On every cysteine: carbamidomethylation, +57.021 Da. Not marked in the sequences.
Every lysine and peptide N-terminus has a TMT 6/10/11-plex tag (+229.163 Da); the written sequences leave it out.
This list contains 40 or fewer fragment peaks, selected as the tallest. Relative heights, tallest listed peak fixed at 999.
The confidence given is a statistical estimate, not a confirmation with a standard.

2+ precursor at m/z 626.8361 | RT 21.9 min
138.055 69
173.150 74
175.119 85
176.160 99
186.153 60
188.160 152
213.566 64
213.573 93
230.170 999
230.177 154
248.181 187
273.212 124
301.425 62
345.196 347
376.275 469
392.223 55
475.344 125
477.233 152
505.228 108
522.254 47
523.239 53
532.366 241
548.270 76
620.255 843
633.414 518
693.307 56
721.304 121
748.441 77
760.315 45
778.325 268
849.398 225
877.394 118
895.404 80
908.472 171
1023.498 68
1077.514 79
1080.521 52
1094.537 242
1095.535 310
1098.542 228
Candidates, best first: {"DCDTGVK": 0.99}
Modified residues: only the fixed ones
Molecular formula: C46[13C]8H91N11[15N]2O18S
Precursor error: +3.3 ppm
Share of listed intensity explained: 66%
Source protein: Collagen alpha-2(IV) chain (Col4a2, P08122)
Position in protein: 655-661
Species: Mus musculus
Observed mass: 1251.658 Da
Fragment assignments:
- y1, 376.28
- y2, 475.34
- y3, 532.37
- y4, 633.41
- y5, 748.44
- y6, 908.47
- b1, 345.20
- b2, 505.23
- b3, 620.26
- b4, 721.30
- b5, 778.33
- b6, 877.39
- b5-H2O, 760.32
- a2, 477.23
- a4, 693.31
- a6, 849.40
- tag ion, 230.17

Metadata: The sample derives from Mus musculus. Recorded for this sample: run type: fraction series; material: hippocampus; time: 12 months of age; extract: RIPA-insoluble fraction (8 M urea, 2% SDS); tmt mix: wild type and N40K transgenic; fraction: 25. The digest was prepared with trypsin. Setup: Q Exactive HF, HCD.